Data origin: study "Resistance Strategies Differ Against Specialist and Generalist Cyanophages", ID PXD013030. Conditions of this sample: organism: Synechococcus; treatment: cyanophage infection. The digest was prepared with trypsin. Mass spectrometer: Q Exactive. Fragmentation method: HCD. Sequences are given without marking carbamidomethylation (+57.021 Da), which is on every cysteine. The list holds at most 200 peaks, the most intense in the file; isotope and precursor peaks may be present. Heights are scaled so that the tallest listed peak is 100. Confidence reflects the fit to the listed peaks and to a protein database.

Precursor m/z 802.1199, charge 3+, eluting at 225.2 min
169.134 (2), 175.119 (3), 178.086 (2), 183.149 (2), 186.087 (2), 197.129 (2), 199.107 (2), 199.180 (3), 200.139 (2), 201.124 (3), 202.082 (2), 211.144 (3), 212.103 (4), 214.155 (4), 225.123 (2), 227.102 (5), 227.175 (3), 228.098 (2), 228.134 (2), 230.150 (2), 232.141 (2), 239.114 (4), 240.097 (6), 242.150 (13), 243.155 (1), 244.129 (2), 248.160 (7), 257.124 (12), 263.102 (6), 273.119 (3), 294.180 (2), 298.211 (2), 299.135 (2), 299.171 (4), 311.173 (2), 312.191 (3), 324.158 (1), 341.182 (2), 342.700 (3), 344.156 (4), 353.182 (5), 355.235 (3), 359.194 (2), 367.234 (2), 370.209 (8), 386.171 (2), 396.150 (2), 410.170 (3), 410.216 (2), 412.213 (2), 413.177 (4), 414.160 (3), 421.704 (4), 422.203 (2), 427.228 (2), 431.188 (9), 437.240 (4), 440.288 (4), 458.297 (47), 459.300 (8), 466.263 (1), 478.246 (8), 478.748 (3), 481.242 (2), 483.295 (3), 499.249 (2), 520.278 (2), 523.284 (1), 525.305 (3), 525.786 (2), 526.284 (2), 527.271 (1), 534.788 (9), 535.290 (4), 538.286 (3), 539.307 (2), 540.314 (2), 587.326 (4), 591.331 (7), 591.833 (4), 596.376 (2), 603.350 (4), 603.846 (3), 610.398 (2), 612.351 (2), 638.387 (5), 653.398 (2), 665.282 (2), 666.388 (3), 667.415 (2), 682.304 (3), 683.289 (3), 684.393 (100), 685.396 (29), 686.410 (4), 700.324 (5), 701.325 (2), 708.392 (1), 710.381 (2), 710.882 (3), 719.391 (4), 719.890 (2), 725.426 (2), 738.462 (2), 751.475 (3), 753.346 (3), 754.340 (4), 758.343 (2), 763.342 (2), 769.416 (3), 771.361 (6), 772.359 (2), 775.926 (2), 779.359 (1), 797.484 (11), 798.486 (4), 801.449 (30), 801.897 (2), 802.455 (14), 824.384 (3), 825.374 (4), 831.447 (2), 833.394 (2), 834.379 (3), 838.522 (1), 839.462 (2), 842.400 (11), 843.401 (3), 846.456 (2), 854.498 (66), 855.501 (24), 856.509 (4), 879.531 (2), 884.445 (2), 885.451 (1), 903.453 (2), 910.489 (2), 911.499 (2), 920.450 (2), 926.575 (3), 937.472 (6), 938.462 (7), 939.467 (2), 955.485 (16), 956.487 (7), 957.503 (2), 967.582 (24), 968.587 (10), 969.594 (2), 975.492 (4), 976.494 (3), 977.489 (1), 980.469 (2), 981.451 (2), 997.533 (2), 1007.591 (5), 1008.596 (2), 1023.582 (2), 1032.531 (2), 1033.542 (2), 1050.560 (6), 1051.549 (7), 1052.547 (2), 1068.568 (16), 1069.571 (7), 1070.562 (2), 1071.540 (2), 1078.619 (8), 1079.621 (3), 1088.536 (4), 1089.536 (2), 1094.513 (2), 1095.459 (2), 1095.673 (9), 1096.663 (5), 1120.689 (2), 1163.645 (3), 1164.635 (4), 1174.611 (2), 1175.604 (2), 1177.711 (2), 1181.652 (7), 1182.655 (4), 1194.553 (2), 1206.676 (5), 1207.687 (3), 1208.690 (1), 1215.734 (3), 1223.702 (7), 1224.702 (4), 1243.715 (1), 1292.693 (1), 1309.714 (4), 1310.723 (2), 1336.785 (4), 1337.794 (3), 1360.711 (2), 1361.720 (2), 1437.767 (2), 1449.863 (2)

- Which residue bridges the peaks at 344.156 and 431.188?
  That is a gap of 87.032, so it matches serine (S) (residue mass 87.032).

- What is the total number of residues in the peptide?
  Peptide length = 24 residues.

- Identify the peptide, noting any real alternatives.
  - ASANSPTAAALLLQQLGIPEPLTK 99%

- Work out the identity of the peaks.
  - internal-IP-CO, 183.15
- internal-AN, 186.09
- internal-PT, 199.11
- internal-LL-CO, 199.18
- internal-NS, 202.08
- internal-IP, 211.14
- b3-H2O, 212.10
- internal-LQ-CO, 214.16
- internal-PE, 227.10
- internal-LL, 227.18
- y2-H2O, 230.15
- internal-LQ, 242.15
- internal-LQ isotope, 243.16
- internal-TAA, 244.13
- y2, 248.16
- internal-QQ, 257.12
- internal-SAN, 273.12
- internal-PLT-H2O, 294.18
- internal-ALL, 298.21
- internal-NSP, 299.14
- internal-QLG, 299.17
- internal-PLT, 312.19
- internal-PEP, 324.16
- internal-PTAA, 341.18
- y6++, 342.70
- b4, 344.16
- internal-LLQ, 355.24
- internal-LQQ, 370.21
- b5-H2O, 413.18
- b5-NH3, 414.16
- internal-QQLG, 427.23
- b5, 431.19
- internal-IPEP, 437.24
- y4-H2O, 440.29
- y4, 458.30
- y4 isotope, 459.30
- internal-LLQQ, 483.30
- internal-PTAAAL, 525.31
- internal-PEPLT, 538.29
- y11-H2O++, 603.35
- y11-H2O++ isotope, 603.85
- y11++, 612.35
- y6-H2O, 666.39
- y6, 684.39
- y6 isotope, 685.40
- b8, 700.32
- b8 isotope, 701.33
- b9-H2O, 753.35
- b9-NH3, 754.34
- b9, 771.36
- b9 isotope, 772.36
- y7, 797.48
- y7 isotope, 798.49
- b10-H2O, 824.38
- b10-NH3, 825.37
- b10, 842.40
- b10 isotope, 843.40
- y8, 854.50
- y8 isotope, 855.50
- y8 2nd isotope, 856.51
- y17-H2O++, 879.53
- b11-H2O, 937.47
- b11-NH3, 938.46
- b11-NH3 isotope, 939.47
- b11, 955.49
- b11 isotope, 956.49
- y9, 967.58
- y9 isotope, 968.59
- y9 2nd isotope, 969.59
- b12-H2O, 1050.56
- b12-NH3, 1051.55
- b12-NH3 isotope, 1052.55
- b12, 1068.57
- b12 isotope, 1069.57
- y10-NH3, 1078.62
- y10-NH3 isotope, 1079.62
- b13-H2O, 1163.65
- b13-NH3, 1164.64
- b13, 1181.65
- b13 isotope, 1182.66
- y11-NH3, 1206.68
- y11-NH3 isotope, 1207.69
- y11-NH3 2nd isotope, 1208.69
- y11, 1223.70
- y11 isotope, 1224.70
- b14-NH3, 1292.69
- b14, 1309.71
- b14 isotope, 1310.72
- y12, 1336.79
- y12 isotope, 1337.79
- b15, 1437.77
- y13, 1449.86

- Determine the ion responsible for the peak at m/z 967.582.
  What appears at m/z 967.582 is y9, namely the last 9 residues (LGIPEPLTK), charge 1+.

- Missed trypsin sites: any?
  Zero.

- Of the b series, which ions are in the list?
  b4, b5, b8, b9, b10, b11, b12, b13, b14 and b15.

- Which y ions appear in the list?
  y2, y4, y6, y7, y8, y9, y11, y12 and y13.